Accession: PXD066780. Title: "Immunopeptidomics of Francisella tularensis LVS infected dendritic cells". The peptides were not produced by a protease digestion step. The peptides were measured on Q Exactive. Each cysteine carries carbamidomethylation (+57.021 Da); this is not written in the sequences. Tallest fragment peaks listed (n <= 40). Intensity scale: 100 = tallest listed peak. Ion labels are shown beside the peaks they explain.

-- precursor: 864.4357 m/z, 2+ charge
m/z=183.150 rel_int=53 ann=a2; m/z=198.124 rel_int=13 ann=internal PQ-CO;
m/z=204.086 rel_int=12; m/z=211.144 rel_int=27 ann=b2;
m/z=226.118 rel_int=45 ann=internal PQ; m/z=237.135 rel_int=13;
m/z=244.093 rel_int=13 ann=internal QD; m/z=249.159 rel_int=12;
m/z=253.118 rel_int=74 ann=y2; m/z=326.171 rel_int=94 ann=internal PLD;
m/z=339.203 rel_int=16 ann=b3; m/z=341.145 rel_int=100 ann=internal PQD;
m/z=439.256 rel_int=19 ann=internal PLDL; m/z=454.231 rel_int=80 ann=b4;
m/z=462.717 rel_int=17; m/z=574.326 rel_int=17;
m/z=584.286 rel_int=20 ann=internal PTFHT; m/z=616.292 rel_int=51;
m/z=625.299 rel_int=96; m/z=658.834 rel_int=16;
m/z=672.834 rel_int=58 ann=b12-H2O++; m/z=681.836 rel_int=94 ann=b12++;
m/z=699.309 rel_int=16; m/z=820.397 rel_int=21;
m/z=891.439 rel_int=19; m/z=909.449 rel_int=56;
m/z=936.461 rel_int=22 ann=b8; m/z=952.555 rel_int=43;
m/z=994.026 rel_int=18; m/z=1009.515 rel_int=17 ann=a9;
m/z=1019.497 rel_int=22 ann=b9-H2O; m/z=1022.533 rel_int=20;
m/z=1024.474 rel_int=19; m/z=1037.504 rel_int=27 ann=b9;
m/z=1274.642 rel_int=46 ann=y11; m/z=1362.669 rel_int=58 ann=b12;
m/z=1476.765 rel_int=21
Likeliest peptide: LPQDPTFHTPLDLYA
Confidence: 0.99
Modified residues: none | Precursor error: +0.1 ppm | Matched intensity: 66% | Taxon: Mus musculus | Measured neutral mass: 1726.857 Da | Residues the ladder does not order: L1-P2, P5-H8, P10-D12, Y14-A15